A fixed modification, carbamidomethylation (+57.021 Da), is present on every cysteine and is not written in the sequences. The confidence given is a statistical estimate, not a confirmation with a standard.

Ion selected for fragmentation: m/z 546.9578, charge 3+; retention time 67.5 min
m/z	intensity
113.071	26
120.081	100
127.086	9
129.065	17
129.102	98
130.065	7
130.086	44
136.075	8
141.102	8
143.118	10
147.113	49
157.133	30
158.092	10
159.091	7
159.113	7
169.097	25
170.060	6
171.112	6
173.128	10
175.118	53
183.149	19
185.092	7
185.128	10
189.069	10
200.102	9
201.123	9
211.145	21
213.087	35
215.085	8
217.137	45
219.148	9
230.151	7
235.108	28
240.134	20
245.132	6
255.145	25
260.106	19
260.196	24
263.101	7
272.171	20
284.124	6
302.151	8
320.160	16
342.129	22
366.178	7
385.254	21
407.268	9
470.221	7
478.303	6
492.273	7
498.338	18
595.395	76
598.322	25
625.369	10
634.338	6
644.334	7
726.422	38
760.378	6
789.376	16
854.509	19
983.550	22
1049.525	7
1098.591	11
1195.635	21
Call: AGMIAPDEKTFAFLK
Conf.: possible, 50%
Other contenders: AGMIAPDEKTFAFIK, possible, 50%
Leucine and isoleucine cannot be told apart here.
Observed mass: 1637.852 Da
Fragment assignments (top candidate): [(120.081, "immonium F"), (129.065, "b2"), (129.102, "y1-H2O"), (130.086, "y1-NH3"), (147.113, "y1"), (260.106, "b3"), (260.196, "y2"), (284.124, "internal APD"), (302.151, "internal GMI"), (320.160, "internal TFA"), (342.129, "internal PDE"), (366.178, "internal FAF"), (407.268, "y3"), (470.221, "internal PDEK"), (478.303, "y4"), (492.273, "y8 2+"), (598.322, "y10 2+"), (625.369, "y5"), (726.422, "y6"), (854.509, "y7"), (983.550, "y8"), (1098.591, "y9"), (1195.635, "y10")]

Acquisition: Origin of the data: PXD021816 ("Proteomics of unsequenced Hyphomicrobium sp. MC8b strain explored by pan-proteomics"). This sample is of Hyphomicrobium sp. MC8b origin. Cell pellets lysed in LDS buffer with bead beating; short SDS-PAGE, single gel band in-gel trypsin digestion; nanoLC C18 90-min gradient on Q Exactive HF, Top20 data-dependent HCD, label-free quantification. Recorded for this sample: strain: MC8b; material: cells; medium: mineral minimal medium; time: exponential phase; genome: PRJEB40967. The enzyme used for digestion was trypsin. Tandem mass spectra were obtained on Q Exactive HF.